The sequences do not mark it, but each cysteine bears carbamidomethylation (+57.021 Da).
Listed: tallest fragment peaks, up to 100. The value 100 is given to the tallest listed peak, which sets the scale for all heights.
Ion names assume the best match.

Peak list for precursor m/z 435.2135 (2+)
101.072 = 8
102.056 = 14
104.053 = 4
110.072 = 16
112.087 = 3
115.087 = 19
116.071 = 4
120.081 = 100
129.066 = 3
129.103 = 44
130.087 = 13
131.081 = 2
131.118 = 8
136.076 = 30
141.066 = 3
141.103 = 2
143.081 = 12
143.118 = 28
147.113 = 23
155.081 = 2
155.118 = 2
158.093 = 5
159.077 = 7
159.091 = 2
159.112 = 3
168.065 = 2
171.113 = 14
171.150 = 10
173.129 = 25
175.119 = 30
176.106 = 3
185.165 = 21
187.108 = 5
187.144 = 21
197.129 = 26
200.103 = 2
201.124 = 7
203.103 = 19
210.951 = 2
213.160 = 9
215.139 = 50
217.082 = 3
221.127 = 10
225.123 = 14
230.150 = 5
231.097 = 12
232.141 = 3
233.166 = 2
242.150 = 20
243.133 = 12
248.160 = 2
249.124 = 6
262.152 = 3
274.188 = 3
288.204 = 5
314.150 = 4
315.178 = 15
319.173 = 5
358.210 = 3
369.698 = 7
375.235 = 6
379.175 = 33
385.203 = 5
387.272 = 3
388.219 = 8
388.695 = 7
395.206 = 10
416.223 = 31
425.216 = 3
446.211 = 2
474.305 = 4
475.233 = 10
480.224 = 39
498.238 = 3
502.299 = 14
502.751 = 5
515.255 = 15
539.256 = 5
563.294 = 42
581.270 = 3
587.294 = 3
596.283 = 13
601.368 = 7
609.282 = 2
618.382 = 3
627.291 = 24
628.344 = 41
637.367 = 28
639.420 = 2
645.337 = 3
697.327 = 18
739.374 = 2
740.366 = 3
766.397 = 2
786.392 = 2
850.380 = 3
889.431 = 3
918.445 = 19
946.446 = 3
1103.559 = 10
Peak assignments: 102.056 a1; 104.053 imm. M; 112.087 imm. R-NH3; 120.081 imm. F; 158.093 y1-NH3; 175.119 y1; 215.139 a2; 225.123 b2-H2O; 243.133 b2; 314.150 y5++; 315.178 y3-CH4SO; 379.175 y3; 416.223 y4-CH4SO; 480.224 y4; 563.294 y5-CH4SO; 609.282 y5-H2O; 627.291 y5; 740.366 y6
Best hit: ELFTGM[+15.9949]R
Est. probability: 99%
Molecular formula: C37H60N10O12S
Precursor mass error: +1.3 ppm
Order not fixed by the main ion series: G5-M6

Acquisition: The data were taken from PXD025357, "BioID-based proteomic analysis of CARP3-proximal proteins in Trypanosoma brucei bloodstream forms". The sample derives from Trypanosoma brucei. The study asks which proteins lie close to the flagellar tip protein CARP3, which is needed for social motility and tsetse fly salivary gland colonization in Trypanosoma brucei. The sample: material: cells; time: bloodstream form. Protein digestion was performed with trypsin. Instrument used: Q Exactive. Fragments with a clear isotope pattern were recalculated as singly charged ions.